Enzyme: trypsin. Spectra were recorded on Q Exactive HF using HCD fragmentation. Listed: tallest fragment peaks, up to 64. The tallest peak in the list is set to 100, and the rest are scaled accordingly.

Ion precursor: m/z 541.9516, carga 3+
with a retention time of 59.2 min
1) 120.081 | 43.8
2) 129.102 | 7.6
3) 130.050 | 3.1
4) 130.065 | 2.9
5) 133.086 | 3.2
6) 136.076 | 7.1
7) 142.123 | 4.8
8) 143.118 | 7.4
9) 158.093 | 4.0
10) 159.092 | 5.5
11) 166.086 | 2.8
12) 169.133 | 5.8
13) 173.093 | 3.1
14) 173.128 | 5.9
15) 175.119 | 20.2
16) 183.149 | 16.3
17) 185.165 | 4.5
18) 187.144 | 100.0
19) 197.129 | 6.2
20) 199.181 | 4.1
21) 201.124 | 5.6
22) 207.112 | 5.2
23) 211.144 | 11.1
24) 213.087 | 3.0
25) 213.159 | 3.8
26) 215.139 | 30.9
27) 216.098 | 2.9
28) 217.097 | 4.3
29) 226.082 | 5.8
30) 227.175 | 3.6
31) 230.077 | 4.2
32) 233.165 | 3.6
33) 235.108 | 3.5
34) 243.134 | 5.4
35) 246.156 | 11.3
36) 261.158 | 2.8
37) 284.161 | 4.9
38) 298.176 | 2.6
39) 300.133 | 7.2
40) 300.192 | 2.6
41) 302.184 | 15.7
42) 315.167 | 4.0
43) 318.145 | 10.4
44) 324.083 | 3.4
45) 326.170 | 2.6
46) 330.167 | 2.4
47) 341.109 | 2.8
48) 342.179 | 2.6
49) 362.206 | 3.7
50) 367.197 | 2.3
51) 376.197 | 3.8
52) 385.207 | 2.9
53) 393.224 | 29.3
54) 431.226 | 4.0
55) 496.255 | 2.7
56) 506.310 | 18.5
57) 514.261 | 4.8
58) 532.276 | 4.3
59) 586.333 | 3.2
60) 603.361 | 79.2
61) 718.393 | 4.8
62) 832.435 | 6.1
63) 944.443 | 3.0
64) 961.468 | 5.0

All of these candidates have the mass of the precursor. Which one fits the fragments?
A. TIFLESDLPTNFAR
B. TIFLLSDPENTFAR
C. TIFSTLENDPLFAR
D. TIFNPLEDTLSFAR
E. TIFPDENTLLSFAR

C: TIFSTLENDPLFAR.

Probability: 99%
Ions assigned: 175.119 (y1), 246.156 (y2), 393.224 (y3), 506.310 (y4), 603.361 (y5), 302.184 (y5(2+)), 718.393 (y6), 832.435 (y7), 961.468 (y8), 215.139 (b2), 362.206 (b3), 158.093 (y1-17), 376.197 (y3-17), 586.333 (y5-17), 944.443 (y8-17), 197.129 (b2-18), 431.226 (b4-18), 532.276 (b5-18), 187.144 (a2), 183.149 (int. PL-28), 207.112 (int. FS-28), 211.144 (int. PL), 213.087 (int. DP), 217.097 (int. FS-18), 230.077 (int. ND), 233.165 (int. IF-28), 235.108 (int. FS), 243.134 (int. LE), 261.158 (int. IF), 326.170 (int. DPL), 120.081 (immonium F)